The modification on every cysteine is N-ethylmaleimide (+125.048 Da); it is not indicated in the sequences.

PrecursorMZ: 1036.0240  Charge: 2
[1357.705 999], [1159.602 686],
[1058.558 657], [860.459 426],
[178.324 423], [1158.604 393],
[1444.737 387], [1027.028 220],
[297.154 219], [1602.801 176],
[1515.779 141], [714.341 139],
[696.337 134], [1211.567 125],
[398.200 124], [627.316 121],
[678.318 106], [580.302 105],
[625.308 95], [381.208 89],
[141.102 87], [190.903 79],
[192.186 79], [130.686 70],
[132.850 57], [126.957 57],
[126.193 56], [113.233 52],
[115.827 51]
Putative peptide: APAQTSASPTTPTPPGYALSR
Reliability: 90%
PTMs: none
Chemical formula: C90H143N25O31
Matched intensity: 75%
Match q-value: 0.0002
Order taken from the database: A1-T5, P9-T10, P12-T13, P14-R21
Assigned peaks: 860.459 y8; 1058.558 y10; 1159.602 y11; 580.302 y11^2; 1357.705 y13; 1444.737 y14; 1515.779 y15; 1602.801 y16; 627.316 b7; 714.341 b8; 1211.567 b13; 696.337 b8-H2O; 141.102 a2; 1027.028 p-H2O^2; 297.154 internal PAQ; 398.200 internal PAQT

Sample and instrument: The study covers Yarrowia lipolytica and Rhodotorula toruloides. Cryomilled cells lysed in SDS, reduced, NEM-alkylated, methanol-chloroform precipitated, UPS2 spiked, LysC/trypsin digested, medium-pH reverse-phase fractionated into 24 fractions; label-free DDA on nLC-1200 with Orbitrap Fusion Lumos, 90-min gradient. Experimental condition: strain: IFO0880; material: cells; method: label-free data-dependent acquisition, Orbitrap Fusion Lumos. enzyme=trypsin. Tandem mass spectra were obtained by HCD.